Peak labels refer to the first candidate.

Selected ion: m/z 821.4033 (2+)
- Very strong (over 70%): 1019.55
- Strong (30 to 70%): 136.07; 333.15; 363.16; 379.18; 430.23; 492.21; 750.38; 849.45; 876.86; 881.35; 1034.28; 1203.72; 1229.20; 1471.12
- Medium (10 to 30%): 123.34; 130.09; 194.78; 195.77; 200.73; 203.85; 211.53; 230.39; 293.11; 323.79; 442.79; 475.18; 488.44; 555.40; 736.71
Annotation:
y7: 750.38
y8 +V: 849.45
y10 +GL: 1019.55
b3 +QAY: 363.16
b4 +E: 492.21
y1-NH3: 130.09
b4-NH3: 475.18
immonium Y: 136.07
Suggested sequence: QAYEMGLVSSAQMVK
Reliability: fairly confident, 90%
PTMs: none
Matched intensity: 40%
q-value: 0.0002
Neutral mass: 1640.792 Da
Order taken from the database: Q1-Y3, G6-L7, S9-K15

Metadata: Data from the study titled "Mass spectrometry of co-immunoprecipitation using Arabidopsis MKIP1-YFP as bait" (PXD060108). Organism of origin: Arabidopsis thaliana. The digestion used trypsin. The mass spectrometer used for acquisition was Q Exactive. Note that fragments of known charge are reported as if singly charged.